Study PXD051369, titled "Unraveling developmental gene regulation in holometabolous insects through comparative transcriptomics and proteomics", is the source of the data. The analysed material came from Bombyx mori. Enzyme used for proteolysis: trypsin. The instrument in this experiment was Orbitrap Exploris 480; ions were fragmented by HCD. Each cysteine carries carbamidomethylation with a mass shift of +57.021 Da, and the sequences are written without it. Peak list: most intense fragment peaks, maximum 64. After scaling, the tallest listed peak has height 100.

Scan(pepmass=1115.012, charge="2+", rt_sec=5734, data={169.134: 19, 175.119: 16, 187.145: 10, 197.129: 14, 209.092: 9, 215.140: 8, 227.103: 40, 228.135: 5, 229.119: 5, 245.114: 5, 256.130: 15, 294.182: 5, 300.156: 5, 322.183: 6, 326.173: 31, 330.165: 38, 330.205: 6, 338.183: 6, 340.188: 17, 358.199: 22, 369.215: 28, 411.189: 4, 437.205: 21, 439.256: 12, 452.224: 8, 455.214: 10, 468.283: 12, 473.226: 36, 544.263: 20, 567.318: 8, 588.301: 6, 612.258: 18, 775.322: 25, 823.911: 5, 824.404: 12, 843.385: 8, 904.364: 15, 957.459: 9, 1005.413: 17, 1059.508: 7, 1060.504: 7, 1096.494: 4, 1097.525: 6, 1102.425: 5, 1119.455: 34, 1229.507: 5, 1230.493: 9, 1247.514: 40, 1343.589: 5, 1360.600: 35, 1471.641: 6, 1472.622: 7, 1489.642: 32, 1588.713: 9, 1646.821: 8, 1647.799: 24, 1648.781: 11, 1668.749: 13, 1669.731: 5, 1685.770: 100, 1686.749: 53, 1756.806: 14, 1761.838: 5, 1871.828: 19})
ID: (ac)-TTIDAPVELQNTEYCNYR (confidence 0.99)
Modified residues: acetylation on the N-terminus; Formula: C95H145N25O35S; Matched intensity: 73%; Backbone bonds with an ion: 16 of 17; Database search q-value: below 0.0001; Source protein: Adenylosuccinate lyase (A0A8R1WLQ0); Protein positions: 2-19; Organism: Bombyx mori; Measured neutral mass: 2228.009 Da; Order taken from the database: T1-T2
Fragment annotation:
internal-PV-CO: 169.13
y1: 175.12
internal-TI-CO: 187.15
internal-PV: 197.13
internal-TI: 215.14
b2-H2O: 227.10
internal-ID: 229.12
b2: 245.11
internal-IDA: 300.16
internal-PVE: 326.17
internal-TID: 330.17
a3: 330.21
y2: 338.18
b3-H2O: 340.19
b3: 358.20
internal-PVEL: 439.26
y3: 452.22
b4-H2O: 455.21
b4: 473.23
b5: 544.26
internal-PVELQ: 567.32
y4: 612.26
y5: 775.32
y13++: 843.39
y6: 904.36
y7: 1005.41
y8-NH3: 1102.43
y8: 1119.46
y9-H2O: 1229.51
y9-NH3: 1230.49
y9: 1247.51
y10: 1360.60
y11-H2O: 1471.64
y11-NH3: 1472.62
y11: 1489.64
y12: 1588.71
y13-NH3: 1668.75
y13: 1685.77
y14: 1756.81
y15: 1871.83